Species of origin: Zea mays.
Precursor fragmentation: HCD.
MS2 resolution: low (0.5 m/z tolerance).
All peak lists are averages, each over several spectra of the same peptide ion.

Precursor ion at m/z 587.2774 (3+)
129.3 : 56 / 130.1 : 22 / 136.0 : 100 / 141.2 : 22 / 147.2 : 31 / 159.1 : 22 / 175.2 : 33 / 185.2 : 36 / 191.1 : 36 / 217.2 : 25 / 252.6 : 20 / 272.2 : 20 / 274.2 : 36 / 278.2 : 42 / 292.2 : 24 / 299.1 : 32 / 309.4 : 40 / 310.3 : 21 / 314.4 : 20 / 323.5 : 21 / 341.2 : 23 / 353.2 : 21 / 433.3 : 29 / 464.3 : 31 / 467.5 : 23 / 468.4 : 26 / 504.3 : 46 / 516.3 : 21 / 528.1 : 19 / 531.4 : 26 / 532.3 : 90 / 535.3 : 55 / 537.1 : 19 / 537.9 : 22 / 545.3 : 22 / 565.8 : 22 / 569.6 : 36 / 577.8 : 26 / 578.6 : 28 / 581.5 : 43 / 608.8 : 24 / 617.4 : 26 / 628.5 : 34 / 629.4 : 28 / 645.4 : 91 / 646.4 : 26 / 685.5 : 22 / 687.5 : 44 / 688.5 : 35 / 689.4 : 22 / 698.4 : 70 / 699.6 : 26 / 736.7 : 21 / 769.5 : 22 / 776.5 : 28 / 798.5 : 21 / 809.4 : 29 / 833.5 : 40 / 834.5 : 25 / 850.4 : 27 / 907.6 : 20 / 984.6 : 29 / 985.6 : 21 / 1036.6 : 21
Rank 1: REM(ox)VIMGTQYAGEMK (confidence 0.99)
Chemical formula: C73H122N20O24S3 | Theoretical neutral mass: 1758.8103 Da | Bonds covered: 10 of 14 | Source protein: Phosphoenolpyruvate carboxykinase (ATP) (Q9SLZ0) | Protein positions: 314-328 | Order not fixed by the main ion series: R1-M3, T8-Q9, G12-E13
Fragment annotation:
136.0	imm(Y)
645.4	b5
532.3	b4
698.4	y6
535.3	y5
581.5	p-H2O+++
278.2	y2
833.5	b7
464.3	y4
147.2	y1
433.3	b3
984.6	y9
809.4	y7-NH3
776.5	b6
646.4	b5 isotope
699.6	y6 isotope
217.2	b3++
834.5	b7 isotope
323.5	b5++
798.5	b14-H2O++
985.6	y9 isotope